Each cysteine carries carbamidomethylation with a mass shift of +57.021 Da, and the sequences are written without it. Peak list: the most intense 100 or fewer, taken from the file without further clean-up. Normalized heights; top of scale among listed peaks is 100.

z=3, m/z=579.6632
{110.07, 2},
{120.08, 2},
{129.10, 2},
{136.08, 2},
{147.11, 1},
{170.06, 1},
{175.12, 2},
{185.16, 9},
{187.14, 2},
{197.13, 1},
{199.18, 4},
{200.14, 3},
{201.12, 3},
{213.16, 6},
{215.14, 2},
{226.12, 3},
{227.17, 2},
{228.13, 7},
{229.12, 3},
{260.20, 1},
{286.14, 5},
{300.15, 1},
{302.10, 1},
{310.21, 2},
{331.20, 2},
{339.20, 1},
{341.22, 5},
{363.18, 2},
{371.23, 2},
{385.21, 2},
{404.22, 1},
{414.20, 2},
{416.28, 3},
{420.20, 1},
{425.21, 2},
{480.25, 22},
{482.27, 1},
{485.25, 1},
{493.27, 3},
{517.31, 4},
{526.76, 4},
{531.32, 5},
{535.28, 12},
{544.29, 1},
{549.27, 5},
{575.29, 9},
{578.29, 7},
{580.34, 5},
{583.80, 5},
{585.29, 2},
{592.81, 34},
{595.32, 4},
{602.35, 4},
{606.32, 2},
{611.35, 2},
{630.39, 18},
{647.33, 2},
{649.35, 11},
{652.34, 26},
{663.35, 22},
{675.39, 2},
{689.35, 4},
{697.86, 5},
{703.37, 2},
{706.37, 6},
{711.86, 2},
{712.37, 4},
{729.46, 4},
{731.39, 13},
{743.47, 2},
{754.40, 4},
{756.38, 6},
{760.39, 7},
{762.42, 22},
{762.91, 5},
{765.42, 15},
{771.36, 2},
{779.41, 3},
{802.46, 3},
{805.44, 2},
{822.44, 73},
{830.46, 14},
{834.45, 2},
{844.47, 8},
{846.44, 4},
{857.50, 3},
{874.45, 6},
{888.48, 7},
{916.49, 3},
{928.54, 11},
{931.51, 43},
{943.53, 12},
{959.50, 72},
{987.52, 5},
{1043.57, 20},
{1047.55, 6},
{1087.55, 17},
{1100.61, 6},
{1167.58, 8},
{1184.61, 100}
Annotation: [(175.12, "y1 +R"), (425.21, "y3 +YS"), (595.32, "y5 +GI"), (652.34, "y6 +G"), (765.42, "y7 +I"), (822.44, "y8 +G"), (959.50, "y9 +H"), (480.25, "y9^2"), (1087.55, "y10 +Q"), (544.29, "y10^2"), (1184.61, "y11 +P"), (592.81, "y11^2"), (649.35, "y12^2 +L"), (706.37, "y13^2 +N"), (762.91, "y14^2 +L"), (213.16, "b2 +VL"), (535.28, "y10-H2O^2"), (1167.58, "y11-NH3"), (583.80, "y11-H2O^2"), (697.86, "y13-NH3^2"), (754.40, "y14-NH3^2"), (185.16, "a2"), (199.18, "LL-CO internal"), (200.14, "LN-CO internal"), (226.12, "PQ internal"), (227.17, "LL internal"), (228.13, "LN internal"), (339.20, "LPQ internal"), (341.22, "LLN internal"), (363.18, "PQH internal"), (420.20, "PQHG internal"), (110.07, "H immonium"), (136.08, "Y immonium")]
Peptide candidates: {"VLLNLPQHGIGGIYSR": "99%"}
PTMs: none | Molecular formula: C79H129N23O21 | Share of listed intensity explained: 57% | Bond coverage: 12 of 15 | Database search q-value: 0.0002 | Protein match: Uncharacterized protein (PPAR00522_LOCUS293, A0A7S0UM05) | Observed mass: 1735.968 Da

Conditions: This sample is of Polytomella sp. SAG 198.80 origin. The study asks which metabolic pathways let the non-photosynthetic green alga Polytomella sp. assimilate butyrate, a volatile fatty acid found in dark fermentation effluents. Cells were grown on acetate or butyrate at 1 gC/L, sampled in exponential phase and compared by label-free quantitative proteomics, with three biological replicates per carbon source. Recorded for this sample: strain: SAG 198.80; material: cells; medium: HBP medium with butyrate (1 gC/L); time: exponential growth phase. Proteins were proteolysed with trypsin. Acquisition instrument: Q Exactive HF.